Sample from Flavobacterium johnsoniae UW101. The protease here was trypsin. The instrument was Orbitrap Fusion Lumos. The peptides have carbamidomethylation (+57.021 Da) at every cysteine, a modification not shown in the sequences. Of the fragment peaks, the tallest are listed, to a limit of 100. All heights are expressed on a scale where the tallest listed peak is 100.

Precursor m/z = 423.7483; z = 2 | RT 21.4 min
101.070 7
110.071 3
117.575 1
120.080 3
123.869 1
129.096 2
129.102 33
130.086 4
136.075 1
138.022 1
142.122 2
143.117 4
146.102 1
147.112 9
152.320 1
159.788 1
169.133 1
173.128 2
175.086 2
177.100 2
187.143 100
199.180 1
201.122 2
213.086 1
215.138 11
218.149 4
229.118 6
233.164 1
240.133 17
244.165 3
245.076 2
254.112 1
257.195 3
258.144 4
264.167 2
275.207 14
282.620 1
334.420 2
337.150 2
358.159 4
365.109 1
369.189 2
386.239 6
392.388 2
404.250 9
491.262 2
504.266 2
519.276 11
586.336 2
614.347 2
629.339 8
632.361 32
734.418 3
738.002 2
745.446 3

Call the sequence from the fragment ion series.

The precursor, m/z 423.7483 with charge state 2+, has neutral mass 845.482 Da.

Starting from water plus a proton (19.018), the y series reads from the C-terminus:
y1 147.112: +128.094 = K
y2 275.207: +128.095 = K
y3 404.250: +129.043 = E
y4 519.276: +115.026 = D
y5 632.361: +113.085 = L/I
y6 745.446: +113.085 = L/I
Whole peptide (MH+) minus the last y ion: 101.04 = T

With a calculated mass of 845.486 Da, TLLDEKK is the matched peptide. Note that the steps do not separate L from I.

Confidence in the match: 95%
Annotated peaks: 147.112 is y1; 275.207 is y2; 404.250 is y3; 519.276 is y4; 632.361 is y5; 745.446 is y6; 215.138 is b2; 129.102 is y1-H2O; 130.086 is y1-NH3; 257.195 is y2-H2O; 386.239 is y3-H2O; 614.347 is y5-H2O; 187.143 is a2; 201.122 is LD-CO internal; 229.118 is LD internal; 240.133 is EK-H2O internal; 245.076 is DE internal; 258.144 is EK internal; 358.159 is LDE internal